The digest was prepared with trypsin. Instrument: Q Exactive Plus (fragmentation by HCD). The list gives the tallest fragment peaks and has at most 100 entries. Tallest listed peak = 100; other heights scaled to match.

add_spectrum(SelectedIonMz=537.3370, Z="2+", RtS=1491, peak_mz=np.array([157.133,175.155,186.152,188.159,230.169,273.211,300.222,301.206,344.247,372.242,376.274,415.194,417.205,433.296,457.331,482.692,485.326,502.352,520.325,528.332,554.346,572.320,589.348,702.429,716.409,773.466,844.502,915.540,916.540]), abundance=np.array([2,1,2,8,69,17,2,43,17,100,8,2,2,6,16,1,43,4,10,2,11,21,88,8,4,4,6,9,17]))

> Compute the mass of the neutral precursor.
The calculation (m/z − 1.00728) × 2 returns 1072.659 Da.

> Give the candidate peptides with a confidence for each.
(+229.16)-AAIS(-18.01)SGK(+229.16)
Confidence in the match: fairly confident

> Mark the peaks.
376.274,y1
433.296,y2
520.325,y3
589.348,y4
702.429,y5
773.466,y6
301.206,b1
372.242,b2
485.326,b3
554.346,b4
572.320,y4-NH3
273.211,a1
344.247,a2
457.331,a3
528.332,p-H2O++
230.169,intact tag

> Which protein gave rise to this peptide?
Chromodomain helicase DNA binding protein 3 (Chd3, B1AR17), residues 1782 to 1788.